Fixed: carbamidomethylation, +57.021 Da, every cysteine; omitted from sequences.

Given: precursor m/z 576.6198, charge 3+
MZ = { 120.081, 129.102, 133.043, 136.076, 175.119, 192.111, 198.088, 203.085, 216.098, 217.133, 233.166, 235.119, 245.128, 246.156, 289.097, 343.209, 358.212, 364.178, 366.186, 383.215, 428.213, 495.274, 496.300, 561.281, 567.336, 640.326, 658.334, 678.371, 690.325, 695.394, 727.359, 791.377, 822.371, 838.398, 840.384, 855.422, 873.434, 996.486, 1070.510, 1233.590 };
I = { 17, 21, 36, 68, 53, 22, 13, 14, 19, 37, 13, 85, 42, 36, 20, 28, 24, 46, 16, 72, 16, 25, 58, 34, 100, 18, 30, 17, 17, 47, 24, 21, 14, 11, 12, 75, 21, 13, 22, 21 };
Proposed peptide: HPFLYSQCQAIHAR
Chance of being right: 0.99
Alternatives: none in contention
Formula: C77H114N24O20S
Monoisotopic mass: 1726.8362 Da
Precursor error: +0.8 ppm
Bond coverage: 10 of 13
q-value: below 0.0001
Organism: Myxococcus xanthus
Neutral mass: 1726.838 Da
Residues whose order the peaks leave open: H1-P2, F3-L4, S6-Q7
Matched peaks: 175.119 is y1; 246.156 is y2; 383.215 is y3; 192.111 is y3++; 496.300 is y4; 567.336 is y5; 695.394 is y6; 855.422 is y7; 428.213 is y7++; 1070.510 is y9; 1233.590 is y10; 235.119 is b2; 495.274 is b4; 658.334 is b5; 873.434 is b7; 366.186 is y3-NH3; 678.371 is y6-NH3; 838.398 is y7-NH3; 364.178 is b3-H2O; 640.326 is b5-H2O; 727.359 is b6-H2O; 217.133 is internal PF-CO; 245.128 is internal PF; 289.097 is internal QC; 358.212 is internal PFL; 120.081 is imm F; 133.043 is imm C(cam); 136.076 is imm Y
Probable second peptide in the scan: GTGGSHELTVTESMPAR, charge 3, m/z 577.28; its peaks: 216.098 is b3; 343.209 is y3; 561.281 is y5; 690.325 is y6; 791.377 is y7; 840.384 is b9

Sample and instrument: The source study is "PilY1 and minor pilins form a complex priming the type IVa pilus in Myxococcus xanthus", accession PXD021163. Sample source (organism): Myxococcus xanthus DK 1622. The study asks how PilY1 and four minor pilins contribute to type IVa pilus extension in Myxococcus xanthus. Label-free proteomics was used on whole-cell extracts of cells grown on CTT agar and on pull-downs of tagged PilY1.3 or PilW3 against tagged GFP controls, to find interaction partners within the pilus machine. The sample: strain: DK1622 derivative. The peptides result from digestion with trypsin. MS used: Q Exactive.